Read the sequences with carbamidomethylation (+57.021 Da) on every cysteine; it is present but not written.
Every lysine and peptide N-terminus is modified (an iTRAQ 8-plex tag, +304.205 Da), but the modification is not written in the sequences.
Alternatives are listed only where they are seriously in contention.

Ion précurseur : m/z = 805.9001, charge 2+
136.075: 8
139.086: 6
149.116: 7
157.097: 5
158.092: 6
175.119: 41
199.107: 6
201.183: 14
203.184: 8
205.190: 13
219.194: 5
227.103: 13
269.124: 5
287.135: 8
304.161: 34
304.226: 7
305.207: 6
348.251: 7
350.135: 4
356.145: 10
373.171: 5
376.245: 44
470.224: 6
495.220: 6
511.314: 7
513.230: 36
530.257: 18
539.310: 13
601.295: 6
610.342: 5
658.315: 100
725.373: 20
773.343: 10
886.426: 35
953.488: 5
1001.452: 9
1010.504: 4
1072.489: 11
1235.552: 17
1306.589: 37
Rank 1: AYADIDGAPEER
Posterior probability: 99%
Close rivals: none found
Molecular formula: C62[13C]7H107N18[15N]O25
Calculated monoisotopic mass: 1609.7891 Da
Error: -2.1 ppm
Bond coverage: 10 of 11
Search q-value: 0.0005
Protein: Elongation factor Tu, chloroplastic (tufA, A0T0K6)
Residues whose order the peaks leave open: P9-E10
Fragment annotation: immonium Y 136.08, y1-NH3 158.09, y1 175.12, internal-PE-CO 199.11, internal-PE 227.10, y2-NH3 287.14, y2 304.16, a1 348.25, internal-YAD 350.14, internal-PEE 356.15, b1 376.25, a2 511.31, y4-NH3 513.23, y4 530.26, b2 539.31, y5 601.30, b3 610.34, y6 658.32, b4 725.37, y7 773.34, y8 886.43, b6 953.49, y9 1001.45, b7 1010.50, y10 1072.49, y11 1235.55

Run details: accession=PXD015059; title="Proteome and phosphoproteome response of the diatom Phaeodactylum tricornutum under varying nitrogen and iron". Source species: Phaeodactylum tricornutum. Experimental condition: material: cells. The digest was prepared with trypsin. Measured on LTQ Orbitrap Velos.